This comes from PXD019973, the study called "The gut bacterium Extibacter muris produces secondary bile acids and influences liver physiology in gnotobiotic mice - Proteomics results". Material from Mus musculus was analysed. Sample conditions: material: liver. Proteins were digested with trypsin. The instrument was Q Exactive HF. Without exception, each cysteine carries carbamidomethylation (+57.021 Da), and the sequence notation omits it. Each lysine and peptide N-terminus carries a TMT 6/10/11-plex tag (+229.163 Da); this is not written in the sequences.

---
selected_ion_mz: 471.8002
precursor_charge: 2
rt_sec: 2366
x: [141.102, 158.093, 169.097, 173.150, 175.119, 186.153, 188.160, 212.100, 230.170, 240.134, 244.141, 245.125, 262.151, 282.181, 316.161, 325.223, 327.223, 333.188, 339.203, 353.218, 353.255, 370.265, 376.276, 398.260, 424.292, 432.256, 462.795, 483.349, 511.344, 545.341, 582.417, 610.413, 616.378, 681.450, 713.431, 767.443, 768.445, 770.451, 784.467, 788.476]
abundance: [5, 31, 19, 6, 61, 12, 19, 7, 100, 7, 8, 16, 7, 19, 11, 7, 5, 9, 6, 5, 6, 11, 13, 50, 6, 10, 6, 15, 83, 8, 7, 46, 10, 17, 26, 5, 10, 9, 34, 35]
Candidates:
- PALVASR 0.90
Matched intensity: 67%; Bonds covered: 6 of 6; Measured neutral mass: 941.586 Da; Residues whose order the peaks leave open: none
Marked peaks:
y1-NH3 158.093
y1 175.119
intact tag 230.170
y2-H2O 244.141
y2-NH3 245.125
y2 262.151
y3-NH3 316.161
b1 327.223
y3 333.188
a2 370.265
b2 398.260
y4 432.256
precursor-H2O++ 462.795
a3 483.349
b3 511.344
y5 545.341
a4 582.417
b4 610.413
y6 616.378
b5 681.450